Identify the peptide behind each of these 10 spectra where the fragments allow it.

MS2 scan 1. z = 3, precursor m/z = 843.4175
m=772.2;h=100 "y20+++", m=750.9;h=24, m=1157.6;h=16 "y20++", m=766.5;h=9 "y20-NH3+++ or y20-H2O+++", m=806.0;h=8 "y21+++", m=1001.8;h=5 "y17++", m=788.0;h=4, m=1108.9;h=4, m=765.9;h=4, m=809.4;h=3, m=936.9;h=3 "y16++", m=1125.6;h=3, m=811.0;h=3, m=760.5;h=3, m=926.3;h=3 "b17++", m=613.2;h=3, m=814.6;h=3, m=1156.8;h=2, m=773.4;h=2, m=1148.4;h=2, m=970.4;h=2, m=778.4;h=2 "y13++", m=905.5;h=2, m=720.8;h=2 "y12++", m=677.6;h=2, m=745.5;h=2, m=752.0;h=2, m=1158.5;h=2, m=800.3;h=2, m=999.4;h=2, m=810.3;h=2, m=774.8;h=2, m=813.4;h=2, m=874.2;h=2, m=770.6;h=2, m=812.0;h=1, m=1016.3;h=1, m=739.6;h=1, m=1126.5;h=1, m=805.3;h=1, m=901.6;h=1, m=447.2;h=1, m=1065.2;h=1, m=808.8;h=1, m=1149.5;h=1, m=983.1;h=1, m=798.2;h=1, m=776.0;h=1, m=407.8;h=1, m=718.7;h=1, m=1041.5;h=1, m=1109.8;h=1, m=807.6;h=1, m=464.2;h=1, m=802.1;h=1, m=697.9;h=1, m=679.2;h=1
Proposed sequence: LTPSQEAM[Oxidation]VDKLAENAHNVW[Dioxidation]AR
Confidence: fairly high, 85%
Share of listed intensity explained: 58%; Organism: Mus musculus

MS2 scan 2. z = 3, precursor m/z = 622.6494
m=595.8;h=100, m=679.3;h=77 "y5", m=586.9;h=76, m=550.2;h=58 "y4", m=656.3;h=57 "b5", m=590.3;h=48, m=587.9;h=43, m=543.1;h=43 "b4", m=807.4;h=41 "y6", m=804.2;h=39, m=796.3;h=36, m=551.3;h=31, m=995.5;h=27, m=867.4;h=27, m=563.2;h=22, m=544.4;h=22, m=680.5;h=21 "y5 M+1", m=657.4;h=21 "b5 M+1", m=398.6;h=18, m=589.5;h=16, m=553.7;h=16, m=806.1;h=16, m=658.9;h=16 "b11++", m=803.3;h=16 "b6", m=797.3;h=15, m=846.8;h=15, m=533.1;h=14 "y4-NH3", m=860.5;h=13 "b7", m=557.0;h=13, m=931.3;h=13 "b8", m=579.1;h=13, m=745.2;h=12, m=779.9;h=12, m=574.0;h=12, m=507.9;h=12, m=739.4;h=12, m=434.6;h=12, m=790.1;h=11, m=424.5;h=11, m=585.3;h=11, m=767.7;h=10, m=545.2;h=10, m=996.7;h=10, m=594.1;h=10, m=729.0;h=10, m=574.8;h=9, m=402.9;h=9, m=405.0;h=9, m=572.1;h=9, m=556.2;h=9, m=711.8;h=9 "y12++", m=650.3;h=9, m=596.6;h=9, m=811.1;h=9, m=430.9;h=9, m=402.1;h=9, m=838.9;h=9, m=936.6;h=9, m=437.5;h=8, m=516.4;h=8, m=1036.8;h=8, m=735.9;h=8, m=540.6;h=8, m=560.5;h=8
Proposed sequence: [Carbamidomethyl]-RTEVLM[Oxidation]GAQKENFNR
Confidence: low, 55%
Lower-ranked matches: RTE[Carbamidomethyl]VLM[Oxidation]GAQKENFNR (very low, 10%)

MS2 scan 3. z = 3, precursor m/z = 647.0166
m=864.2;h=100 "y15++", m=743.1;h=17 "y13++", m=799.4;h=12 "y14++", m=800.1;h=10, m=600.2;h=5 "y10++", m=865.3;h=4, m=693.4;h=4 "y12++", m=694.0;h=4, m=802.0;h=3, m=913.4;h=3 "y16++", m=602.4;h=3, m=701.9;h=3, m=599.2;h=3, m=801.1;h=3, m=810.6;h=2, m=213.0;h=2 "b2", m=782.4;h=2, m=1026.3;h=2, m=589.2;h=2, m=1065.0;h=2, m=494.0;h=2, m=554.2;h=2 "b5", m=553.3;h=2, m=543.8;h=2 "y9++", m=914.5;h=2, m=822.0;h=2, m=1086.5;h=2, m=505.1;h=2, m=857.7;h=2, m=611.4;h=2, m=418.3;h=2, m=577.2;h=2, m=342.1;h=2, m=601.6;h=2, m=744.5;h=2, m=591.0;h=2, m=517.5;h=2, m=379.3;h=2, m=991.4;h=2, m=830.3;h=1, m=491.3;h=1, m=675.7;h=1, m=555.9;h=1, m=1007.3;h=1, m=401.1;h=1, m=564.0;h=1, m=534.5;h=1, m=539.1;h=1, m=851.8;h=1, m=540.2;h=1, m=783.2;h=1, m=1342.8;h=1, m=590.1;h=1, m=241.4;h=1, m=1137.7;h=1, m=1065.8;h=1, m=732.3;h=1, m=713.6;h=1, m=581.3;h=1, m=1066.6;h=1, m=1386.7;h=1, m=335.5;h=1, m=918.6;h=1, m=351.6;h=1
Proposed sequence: IVEIVDAITTTAQSH[Carbamidomethyl]QR
Confidence: medium, 65%

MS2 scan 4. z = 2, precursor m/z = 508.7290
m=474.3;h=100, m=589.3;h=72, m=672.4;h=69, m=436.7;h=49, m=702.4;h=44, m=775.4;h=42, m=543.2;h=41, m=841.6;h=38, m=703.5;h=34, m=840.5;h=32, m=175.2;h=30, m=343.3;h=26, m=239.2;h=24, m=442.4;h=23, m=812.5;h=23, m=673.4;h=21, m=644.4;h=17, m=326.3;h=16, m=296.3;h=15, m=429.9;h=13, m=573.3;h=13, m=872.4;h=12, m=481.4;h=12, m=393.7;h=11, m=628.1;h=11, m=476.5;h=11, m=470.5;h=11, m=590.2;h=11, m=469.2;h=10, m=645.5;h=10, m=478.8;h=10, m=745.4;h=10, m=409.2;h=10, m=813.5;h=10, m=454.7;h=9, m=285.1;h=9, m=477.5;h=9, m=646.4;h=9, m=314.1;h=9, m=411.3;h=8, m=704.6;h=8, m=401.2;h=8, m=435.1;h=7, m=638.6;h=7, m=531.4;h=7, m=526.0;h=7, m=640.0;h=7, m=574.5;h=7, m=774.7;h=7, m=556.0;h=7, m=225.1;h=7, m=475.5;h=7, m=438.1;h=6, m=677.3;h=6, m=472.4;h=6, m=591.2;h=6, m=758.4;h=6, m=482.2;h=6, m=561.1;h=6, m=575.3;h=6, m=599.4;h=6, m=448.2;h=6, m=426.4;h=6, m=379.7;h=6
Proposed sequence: unknown

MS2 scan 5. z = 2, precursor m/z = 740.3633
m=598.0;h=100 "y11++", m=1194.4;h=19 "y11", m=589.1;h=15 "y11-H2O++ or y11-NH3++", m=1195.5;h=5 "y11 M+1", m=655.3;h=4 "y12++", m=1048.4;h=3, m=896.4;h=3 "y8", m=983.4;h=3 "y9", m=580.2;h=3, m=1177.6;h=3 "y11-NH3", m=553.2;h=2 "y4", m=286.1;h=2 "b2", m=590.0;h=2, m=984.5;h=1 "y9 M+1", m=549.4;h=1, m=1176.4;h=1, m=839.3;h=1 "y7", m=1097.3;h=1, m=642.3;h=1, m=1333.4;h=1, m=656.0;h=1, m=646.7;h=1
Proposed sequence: [Carbamidomethyl]-IDPNSGGTKYNEK
Confidence: fairly high, 85%
Share of listed intensity explained: 90%

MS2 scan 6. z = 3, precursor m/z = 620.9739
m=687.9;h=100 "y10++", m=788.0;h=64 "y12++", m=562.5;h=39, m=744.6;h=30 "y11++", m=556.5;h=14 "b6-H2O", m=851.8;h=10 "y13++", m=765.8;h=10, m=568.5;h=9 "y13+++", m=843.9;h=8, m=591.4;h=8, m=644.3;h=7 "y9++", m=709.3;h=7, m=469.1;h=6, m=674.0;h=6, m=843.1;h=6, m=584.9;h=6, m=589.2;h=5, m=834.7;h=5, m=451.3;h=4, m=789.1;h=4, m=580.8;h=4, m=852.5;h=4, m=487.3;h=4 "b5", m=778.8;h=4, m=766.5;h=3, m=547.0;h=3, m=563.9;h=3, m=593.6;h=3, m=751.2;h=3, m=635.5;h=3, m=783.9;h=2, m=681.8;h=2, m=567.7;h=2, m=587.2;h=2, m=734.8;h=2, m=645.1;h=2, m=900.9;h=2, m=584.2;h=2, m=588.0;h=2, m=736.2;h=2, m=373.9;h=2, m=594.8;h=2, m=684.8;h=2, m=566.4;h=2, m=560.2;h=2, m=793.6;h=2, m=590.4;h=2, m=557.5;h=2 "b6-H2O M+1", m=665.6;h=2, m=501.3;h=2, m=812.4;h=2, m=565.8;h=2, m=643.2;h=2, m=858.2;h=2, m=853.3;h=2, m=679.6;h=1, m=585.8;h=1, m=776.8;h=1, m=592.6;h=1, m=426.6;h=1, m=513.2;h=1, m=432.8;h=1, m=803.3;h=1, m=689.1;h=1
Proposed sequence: ASQSISNNLH[Carbamidomethyl]WYQQK
Confidence: medium, 65%

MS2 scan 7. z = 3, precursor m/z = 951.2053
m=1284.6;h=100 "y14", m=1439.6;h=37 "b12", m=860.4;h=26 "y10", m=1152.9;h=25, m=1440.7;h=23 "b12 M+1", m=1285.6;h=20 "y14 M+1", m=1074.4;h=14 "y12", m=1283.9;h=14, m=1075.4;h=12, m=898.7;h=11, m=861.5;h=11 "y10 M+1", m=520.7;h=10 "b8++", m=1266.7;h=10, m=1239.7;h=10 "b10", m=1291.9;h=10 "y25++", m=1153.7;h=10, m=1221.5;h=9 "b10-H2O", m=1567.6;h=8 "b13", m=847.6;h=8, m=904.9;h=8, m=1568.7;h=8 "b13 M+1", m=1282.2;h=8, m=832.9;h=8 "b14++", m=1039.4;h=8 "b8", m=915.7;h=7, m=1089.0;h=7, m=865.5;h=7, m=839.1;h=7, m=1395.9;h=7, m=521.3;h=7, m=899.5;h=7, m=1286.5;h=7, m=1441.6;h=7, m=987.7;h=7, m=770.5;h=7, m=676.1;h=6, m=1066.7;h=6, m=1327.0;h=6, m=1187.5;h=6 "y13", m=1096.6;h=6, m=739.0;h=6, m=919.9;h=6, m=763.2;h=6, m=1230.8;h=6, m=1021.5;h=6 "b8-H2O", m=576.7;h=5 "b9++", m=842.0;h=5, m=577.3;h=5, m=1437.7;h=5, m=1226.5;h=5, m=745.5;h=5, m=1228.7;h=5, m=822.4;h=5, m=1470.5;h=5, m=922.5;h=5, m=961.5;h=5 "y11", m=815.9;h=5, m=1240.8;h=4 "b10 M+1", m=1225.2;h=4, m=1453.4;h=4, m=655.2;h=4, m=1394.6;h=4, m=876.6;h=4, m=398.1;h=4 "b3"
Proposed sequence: [Carbamidomethyl]-VIQLNREELSSLKPILTPSTGAGVGSK
Confidence: medium, 70%

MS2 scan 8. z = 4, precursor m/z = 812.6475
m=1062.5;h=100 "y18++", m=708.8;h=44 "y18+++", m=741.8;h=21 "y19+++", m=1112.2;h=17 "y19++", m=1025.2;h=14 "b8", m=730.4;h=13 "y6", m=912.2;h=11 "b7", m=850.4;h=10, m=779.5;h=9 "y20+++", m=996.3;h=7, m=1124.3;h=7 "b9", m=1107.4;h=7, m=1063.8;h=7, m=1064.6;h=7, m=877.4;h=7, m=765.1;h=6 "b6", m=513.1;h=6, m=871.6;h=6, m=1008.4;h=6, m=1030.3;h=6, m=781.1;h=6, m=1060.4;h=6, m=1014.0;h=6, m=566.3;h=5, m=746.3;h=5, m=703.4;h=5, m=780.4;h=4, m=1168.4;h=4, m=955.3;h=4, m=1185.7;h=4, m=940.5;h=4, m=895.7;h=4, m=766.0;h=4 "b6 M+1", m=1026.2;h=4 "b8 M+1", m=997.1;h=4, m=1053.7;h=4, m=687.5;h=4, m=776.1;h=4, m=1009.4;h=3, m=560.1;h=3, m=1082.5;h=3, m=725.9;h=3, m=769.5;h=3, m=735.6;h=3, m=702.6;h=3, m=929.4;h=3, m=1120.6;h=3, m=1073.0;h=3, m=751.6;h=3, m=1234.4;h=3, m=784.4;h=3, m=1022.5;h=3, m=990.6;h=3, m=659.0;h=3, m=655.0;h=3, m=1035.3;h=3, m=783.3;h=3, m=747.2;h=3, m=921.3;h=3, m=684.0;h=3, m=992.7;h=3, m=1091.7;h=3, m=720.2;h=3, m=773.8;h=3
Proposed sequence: LMM[Dioxidation]NNEFIVPM[Oxidation]TEETKSITLFPDENKK
Confidence: very low, 20%
Lower-ranked matches: LM[Dioxidation]MNNEFIVPM[Oxidation]TEETKSITLFPDENKK (very low, 15%)

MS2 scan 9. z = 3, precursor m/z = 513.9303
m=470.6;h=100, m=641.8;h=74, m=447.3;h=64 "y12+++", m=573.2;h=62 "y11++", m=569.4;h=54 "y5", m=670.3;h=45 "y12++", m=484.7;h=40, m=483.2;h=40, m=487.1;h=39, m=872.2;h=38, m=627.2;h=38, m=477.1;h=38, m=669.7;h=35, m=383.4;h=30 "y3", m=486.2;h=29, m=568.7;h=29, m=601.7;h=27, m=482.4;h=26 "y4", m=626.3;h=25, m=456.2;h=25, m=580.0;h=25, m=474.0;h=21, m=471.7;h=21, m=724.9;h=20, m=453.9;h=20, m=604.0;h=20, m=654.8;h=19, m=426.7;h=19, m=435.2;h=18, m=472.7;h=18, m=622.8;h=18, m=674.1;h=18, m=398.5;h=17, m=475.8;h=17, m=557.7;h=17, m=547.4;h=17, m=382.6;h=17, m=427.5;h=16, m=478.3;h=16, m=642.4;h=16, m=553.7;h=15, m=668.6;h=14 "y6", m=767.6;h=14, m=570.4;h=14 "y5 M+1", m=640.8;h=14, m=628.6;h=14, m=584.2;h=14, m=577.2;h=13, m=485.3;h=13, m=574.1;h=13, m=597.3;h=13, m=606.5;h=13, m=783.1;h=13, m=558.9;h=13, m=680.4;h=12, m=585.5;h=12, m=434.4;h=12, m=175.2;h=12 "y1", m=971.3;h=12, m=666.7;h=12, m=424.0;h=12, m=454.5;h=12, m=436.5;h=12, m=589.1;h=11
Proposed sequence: TVH[Carbamidomethyl]YEGGAVSVHAR
Confidence: very low, 35%
Lower-ranked matches: [Carbamidomethyl]-TVHYEGGAVSVHAR (very low, 30%); TVHYE[Carbamidomethyl]GGAVSVHAR (very low, 5%)

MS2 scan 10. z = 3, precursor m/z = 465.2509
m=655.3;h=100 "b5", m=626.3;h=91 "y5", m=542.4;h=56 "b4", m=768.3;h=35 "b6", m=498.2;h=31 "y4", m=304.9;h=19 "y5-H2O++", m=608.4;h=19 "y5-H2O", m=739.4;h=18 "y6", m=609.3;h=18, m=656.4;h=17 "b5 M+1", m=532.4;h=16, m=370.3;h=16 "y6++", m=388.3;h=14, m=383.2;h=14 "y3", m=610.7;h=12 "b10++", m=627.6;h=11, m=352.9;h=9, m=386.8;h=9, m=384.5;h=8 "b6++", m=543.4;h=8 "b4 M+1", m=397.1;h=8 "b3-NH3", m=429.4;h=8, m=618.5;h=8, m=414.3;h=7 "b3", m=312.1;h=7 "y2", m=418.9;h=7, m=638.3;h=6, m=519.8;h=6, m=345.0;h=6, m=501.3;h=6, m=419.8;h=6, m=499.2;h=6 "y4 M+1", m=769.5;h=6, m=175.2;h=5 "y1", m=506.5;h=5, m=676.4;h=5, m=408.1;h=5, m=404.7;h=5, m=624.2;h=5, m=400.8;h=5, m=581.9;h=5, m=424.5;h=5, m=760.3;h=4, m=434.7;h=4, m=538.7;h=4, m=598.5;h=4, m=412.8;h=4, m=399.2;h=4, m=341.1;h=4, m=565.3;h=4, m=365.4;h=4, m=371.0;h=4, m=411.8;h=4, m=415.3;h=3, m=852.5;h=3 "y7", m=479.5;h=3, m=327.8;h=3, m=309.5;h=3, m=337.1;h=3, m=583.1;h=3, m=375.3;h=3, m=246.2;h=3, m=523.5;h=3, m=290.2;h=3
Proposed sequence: [Carbamidomethyl]-RAEQLLQDAHR
Confidence: medium, 65%

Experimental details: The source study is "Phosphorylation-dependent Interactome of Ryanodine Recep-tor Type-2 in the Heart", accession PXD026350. Sample species: Mus musculus. The study maps proteins that bind the cardiac ryanodine receptor RyR2 in mouse ventricles and asks how phosphorylation at serine 2814 changes these interactions. Wild-type ventricular lysates were pulled down with anti-RyR2 antibody, IgG isotype control or beads only. Parallel anti-RyR2 pull-downs were done from wild-type, S2814A (non-phosphorylatable) and S2814D (phosphomimetic) knock-in mice. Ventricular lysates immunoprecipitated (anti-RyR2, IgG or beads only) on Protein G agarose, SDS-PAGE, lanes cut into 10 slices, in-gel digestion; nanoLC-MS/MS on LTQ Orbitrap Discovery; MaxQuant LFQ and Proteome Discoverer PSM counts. Conditions of this sample: material: heart ventricle lysate. The digestion used trypsin. Acquisition details: instrument LTQ Orbitrap Discovery, fragmentation CID. Fragment tolerance: 0.5 m/z.